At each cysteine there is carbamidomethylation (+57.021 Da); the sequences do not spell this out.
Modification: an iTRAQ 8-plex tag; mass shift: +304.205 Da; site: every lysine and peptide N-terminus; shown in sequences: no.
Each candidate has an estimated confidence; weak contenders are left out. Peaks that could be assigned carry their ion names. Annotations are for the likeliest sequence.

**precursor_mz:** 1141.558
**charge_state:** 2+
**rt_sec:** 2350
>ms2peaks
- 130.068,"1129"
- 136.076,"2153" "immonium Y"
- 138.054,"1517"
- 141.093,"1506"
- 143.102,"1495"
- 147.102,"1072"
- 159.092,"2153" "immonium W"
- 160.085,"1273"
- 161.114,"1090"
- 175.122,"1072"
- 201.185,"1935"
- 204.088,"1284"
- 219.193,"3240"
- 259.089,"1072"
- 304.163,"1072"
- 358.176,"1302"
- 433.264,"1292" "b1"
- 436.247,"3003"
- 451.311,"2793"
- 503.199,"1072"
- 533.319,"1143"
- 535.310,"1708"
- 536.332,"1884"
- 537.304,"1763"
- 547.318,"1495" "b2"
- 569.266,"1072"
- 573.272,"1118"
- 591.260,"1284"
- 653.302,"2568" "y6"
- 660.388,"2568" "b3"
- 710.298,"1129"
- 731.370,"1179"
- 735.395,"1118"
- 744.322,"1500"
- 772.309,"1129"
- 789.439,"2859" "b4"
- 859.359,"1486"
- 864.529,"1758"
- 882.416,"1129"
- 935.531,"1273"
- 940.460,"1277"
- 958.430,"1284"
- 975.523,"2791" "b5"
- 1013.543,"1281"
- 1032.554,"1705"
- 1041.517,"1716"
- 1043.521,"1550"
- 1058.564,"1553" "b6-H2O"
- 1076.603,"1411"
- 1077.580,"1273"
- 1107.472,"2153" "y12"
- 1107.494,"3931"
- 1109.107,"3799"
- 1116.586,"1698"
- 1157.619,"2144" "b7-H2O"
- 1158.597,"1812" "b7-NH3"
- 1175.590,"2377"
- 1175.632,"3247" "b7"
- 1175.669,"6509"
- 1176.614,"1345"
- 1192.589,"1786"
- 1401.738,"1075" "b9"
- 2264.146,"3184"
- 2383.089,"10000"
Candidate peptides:
1. QNIEWTVPEGGGGPGYSVM (confidence 0.90)
Mods: only the fixed ones
Formula: C94[13C]7H152N25[15N]O32S
Matched intensity: 24%

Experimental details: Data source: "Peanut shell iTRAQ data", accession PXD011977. In terms of species, the sample is from Arachis hypogaea. Recorded for this sample: run type: fraction series; material: shell; extract: high-pH reversed-phase peptide fraction; itraq channels: mixed treatment conditions. Enzyme: trypsin. Recorded on TripleTOF 5600.